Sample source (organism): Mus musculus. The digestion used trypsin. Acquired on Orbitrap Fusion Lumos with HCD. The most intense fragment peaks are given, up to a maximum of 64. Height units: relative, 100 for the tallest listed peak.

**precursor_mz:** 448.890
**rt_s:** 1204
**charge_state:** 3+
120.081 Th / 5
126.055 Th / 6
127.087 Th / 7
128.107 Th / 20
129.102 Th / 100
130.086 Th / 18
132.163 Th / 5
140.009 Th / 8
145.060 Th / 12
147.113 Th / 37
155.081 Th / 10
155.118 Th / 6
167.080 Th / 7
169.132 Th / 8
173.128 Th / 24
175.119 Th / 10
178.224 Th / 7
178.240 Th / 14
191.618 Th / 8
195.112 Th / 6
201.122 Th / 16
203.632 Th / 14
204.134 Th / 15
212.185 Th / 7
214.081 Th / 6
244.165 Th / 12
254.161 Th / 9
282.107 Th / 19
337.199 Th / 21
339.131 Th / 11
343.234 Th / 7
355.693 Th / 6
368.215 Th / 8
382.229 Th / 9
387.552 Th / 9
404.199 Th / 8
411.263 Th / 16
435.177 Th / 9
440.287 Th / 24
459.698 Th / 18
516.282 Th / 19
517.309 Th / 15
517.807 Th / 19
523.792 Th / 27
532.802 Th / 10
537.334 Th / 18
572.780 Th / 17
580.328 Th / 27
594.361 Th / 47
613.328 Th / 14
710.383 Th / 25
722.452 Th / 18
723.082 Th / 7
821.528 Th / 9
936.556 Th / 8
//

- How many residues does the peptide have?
  The peptide has 13 residues.

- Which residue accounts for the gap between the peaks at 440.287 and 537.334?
  Gap 97.047: proline (P), residue mass 97.053.

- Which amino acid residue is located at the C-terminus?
  That is lysine (K).

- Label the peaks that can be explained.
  {"147.11": "y1 +K", "343.23": "y3 +PV", "440.29": "y4 +P", "537.33": "y5 +P", "594.36": "y6 +G", "722.45": "y7 +K", "821.53": "y8 +V", "411.26": "y8^2", "936.56": "y9 +D", "517.31": "y10^2 +P", "145.06": "b2 +SG", "129.10": "y1-H2O", "130.09": "y1-NH3", "580.33": "y12-H3PO4^2", "214.08": "b3-H3PO4", "404.20": "b9-H3PO4^2"}

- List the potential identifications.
  SGS(ph)PDVKGPPPVK, very high, 98%